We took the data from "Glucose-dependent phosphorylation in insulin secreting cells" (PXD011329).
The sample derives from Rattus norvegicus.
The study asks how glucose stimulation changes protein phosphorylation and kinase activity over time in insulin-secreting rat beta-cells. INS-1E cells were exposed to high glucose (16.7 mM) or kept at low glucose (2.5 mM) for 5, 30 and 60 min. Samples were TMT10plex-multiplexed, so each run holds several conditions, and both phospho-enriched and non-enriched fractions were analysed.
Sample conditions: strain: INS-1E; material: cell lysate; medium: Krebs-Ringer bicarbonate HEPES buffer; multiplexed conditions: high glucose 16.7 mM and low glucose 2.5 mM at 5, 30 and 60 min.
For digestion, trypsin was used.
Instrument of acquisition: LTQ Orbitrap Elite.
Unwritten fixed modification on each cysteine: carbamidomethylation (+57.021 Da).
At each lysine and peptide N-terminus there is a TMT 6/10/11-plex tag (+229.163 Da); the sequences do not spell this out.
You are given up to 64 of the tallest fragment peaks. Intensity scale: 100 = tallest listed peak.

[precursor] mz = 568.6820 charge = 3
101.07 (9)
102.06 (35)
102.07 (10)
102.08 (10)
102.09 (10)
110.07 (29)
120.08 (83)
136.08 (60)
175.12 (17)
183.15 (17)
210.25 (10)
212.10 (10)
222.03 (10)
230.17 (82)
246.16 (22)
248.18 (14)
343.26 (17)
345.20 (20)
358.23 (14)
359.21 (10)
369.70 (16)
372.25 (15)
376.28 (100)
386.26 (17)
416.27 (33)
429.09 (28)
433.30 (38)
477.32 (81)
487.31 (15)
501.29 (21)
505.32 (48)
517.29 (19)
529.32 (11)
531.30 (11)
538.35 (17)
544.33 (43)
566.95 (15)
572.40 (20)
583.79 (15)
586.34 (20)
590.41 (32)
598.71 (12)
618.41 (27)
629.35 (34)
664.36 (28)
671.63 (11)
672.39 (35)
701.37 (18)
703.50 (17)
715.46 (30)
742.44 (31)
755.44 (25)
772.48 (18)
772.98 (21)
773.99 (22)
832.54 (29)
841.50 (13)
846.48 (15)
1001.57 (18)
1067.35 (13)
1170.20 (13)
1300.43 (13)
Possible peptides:
  SVQQTVELLTK (prob. 99%)
PTMs: only the fixed ones
Share of listed intensity explained: 36%
Backbone bonds with an ion: 8 of 10
Source protein: Mediator of RNA polymerase II transcription subunit 20 (Med20, Q5XIE9)
Species: Rattus norvegicus
Order taken from the database: S1-V2, T5-V6
Annotated peaks: 101.07 [imm Q] | 102.06 [imm E] | 230.17 [whole tag] | 376.28 [y(1)] | 416.27 [b(2)] | 477.32 [y(2)] | 544.33 [b(3)] | 572.40 [y(3)-H2O] | 590.41 [y(3)] | 672.39 [b(4)] | 703.50 [y(4)] | 755.44 [b(5)-H2O] | 832.54 [y(5)] | 1001.57 [b(7)]